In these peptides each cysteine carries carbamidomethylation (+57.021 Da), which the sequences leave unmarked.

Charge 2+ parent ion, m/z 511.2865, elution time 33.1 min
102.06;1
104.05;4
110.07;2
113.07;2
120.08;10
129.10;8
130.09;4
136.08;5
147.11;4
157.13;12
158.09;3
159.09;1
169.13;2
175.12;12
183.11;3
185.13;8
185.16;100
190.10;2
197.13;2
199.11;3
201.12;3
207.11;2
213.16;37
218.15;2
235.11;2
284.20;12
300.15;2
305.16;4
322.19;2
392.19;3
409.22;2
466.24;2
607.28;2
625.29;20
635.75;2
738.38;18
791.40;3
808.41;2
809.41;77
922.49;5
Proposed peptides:
- VIALDTSFR (prob. 99%)
Elemental formula: C46H76N12O14 | Theoretical neutral mass: 1020.5604 Da | Precursor error: -1.9 ppm | Explained intensity: 86% | Cleavages seen: 7 of 8 | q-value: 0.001
Annotation:
a2 185.16
y7 809.41
b2 213.16
y5 625.29
y6 738.38
b3 284.20
y1 175.12
int. IA-CO 157.13
imm(F) 120.08
int. IA 185.13
y8 922.49
y2-NH3 305.16
y7-H2O 791.40
y1-NH3 158.09
y3-NH3 392.19
y3 409.22
int. ALD 300.15
y2 322.19
int. SF-CO 207.11
int. SF 235.11
y5-H2O 607.28

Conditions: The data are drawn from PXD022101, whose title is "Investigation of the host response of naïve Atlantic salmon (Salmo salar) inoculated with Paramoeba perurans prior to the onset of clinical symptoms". The sample derives from Salmo salar. Sample conditions: material: blood serum. Digest: trypsin. Acquisition: HCD on Q Exactive.